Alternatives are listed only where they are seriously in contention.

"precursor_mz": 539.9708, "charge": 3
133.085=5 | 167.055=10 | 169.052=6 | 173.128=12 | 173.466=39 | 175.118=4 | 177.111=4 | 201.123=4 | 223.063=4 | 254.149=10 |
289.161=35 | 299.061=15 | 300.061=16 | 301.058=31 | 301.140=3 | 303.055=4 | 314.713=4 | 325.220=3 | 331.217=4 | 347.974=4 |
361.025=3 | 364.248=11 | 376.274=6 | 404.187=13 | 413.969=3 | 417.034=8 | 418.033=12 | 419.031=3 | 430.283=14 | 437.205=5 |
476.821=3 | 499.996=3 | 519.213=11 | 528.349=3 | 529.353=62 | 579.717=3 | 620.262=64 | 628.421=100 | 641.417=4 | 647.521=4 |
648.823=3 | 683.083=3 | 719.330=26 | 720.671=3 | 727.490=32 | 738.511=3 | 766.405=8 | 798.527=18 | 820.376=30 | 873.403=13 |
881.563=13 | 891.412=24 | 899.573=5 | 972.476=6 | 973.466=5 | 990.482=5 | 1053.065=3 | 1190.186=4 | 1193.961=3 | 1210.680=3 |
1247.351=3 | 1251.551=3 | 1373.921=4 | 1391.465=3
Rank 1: (tmt)-TVVVVATVTDDNR
ID confidence: 99%
Other possibilities: none close
Elemental formula: C66[13C]4H121N18[15N]O24; Mass error: -1.9 ppm; Cleavages seen: 12 of 12; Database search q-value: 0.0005; Protein's organism: Chaetomium thermophilum; Neutral mass: 1616.891 Da; Residues the ladder does not order: none
Peak labels: 173.13 (int. TV-CO), 175.12 (y1), 201.12 (int. TV), 289.16 (y2), 331.22 (b1), 404.19 (y3), 430.28 (b2), 437.21 (y8-H2O^2), 519.21 (y4), 529.35 (b3), 620.26 (y5), 628.42 (b4), 719.33 (y6), 727.49 (b5), 798.53 (b6), 820.38 (y7), 873.40 (y8-H2O), 881.56 (b7-H2O), 891.41 (y8), 899.57 (b7), 972.48 (y9-H2O), 990.48 (y9)

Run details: Origin (species): Thermochaetoides thermophila. The study asks how the thermophilic fungus Chaetomium thermophilum adapts to high temperature. Mycelia grown for 3 days at the minimum, optimum and maximum growth temperatures (30, 50 and 55 °C) were compared by TMT-labelled quantitative proteomics and HILIC-enriched N-glycoproteomics. Protein digestion was performed with trypsin. Acquired on Q Exactive Plus with HCD.